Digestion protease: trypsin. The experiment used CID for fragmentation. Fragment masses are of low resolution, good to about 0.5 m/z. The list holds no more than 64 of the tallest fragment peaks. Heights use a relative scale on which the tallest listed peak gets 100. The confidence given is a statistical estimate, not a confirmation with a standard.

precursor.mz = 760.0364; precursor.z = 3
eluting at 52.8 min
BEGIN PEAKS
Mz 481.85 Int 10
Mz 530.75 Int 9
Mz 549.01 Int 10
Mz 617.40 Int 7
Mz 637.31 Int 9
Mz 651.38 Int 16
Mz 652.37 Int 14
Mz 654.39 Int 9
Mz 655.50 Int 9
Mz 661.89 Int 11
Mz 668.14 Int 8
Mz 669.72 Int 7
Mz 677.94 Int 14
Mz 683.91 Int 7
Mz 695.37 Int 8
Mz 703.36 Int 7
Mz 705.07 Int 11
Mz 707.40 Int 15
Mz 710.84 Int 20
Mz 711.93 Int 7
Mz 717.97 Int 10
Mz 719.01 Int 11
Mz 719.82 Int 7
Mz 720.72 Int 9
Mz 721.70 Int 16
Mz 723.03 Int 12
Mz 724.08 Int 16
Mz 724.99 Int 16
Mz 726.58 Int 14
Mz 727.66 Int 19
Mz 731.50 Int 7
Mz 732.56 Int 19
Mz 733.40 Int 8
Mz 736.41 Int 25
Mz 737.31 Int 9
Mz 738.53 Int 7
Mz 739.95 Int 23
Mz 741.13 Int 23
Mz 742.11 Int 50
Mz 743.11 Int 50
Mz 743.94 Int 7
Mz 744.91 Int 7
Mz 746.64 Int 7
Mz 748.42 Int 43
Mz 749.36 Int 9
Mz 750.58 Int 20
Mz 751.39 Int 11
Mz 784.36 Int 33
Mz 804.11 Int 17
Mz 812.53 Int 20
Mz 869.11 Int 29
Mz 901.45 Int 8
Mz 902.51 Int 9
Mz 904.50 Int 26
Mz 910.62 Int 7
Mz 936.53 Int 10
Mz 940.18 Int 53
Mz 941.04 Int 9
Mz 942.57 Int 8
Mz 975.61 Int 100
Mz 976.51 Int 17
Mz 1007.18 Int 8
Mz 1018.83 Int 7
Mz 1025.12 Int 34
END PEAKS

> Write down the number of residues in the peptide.
Its length is 22 residues.

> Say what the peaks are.
651.38 -> y5 | 654.39 -> y11^2+ | 705.07 -> y12^2+ | 748.42 -> y13^2+ | 812.53 -> y14^2+ | 869.11 -> y15^2+ | 904.50 -> y16^2+ | 940.18 -> y17^2+ | 975.61 -> y18^2+ | 1025.12 -> y19^2+ | 683.91 -> y19^3+ | 707.40 -> b15^2+ or y20^3+

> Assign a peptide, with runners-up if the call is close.
TGAVAAALQSTDDDPVDPHLER [confident]

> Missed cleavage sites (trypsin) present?
None were missed.

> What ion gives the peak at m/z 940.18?
mz=940.18; ion=y17^2+; description=the last 17 residues (AALQSTDDDPVDPHLER), charge 2+